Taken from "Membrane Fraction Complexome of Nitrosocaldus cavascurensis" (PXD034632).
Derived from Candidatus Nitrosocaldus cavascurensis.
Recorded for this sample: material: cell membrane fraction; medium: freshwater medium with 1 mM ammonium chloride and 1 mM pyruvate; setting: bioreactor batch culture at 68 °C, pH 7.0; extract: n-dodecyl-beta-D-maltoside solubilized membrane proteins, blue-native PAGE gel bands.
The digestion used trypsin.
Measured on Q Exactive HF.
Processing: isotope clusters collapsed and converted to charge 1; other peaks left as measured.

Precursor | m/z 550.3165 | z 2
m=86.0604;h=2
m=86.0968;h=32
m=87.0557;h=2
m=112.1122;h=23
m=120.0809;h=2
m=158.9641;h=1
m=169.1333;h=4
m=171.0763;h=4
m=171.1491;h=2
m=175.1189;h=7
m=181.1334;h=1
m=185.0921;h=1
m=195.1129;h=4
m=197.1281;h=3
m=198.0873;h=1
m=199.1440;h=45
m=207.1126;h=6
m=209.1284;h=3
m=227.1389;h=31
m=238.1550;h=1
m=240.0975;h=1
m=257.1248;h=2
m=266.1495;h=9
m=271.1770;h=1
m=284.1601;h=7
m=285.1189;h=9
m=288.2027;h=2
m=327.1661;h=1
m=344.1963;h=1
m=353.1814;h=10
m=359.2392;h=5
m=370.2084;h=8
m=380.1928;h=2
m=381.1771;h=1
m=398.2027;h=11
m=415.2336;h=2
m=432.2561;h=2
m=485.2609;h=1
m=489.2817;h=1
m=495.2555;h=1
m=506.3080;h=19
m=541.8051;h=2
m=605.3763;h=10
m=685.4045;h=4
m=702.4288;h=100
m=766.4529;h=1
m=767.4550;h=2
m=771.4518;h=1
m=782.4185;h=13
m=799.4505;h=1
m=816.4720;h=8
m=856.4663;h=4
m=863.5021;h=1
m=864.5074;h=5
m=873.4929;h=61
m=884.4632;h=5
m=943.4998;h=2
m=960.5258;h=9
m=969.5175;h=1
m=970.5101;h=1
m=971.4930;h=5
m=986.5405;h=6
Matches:
1. (+26)-ISGNPVFALR [more likely than not, 70%]
Ion assignments: 175.1189 is y1; 288.2027 is y2; 359.2392 is y3; 506.3080 is y4; 605.3763 is y5; 702.4288 is y6; 816.4720 is y7; 873.4929 is y8; 960.5258 is y9; 227.1389 is b2; 284.1601 is b3; 398.2027 is b4; 495.2555 is b5; 271.1770 is y2-NH3; 489.2817 is y4-NH3; 685.4045 is y6-NH3; 799.4505 is y7-NH3; 856.4663 is y8-NH3; 943.4998 is y9-NH3; 209.1284 is b2-H2O; 266.1495 is b3-H2O; 380.1928 is b4-H2O; 381.1771 is b4-NH3; 112.1122 is a1; 199.1440 is a2; 370.2084 is a4; 541.8051 is precursor-NH3 2+; 169.1333 is internal PV-CO; 197.1281 is internal PV; 344.1963 is internal PVF; 415.2336 is internal PVFA; 86.0968 is imm(L/I); 87.0557 is imm(N); 120.0809 is imm(F)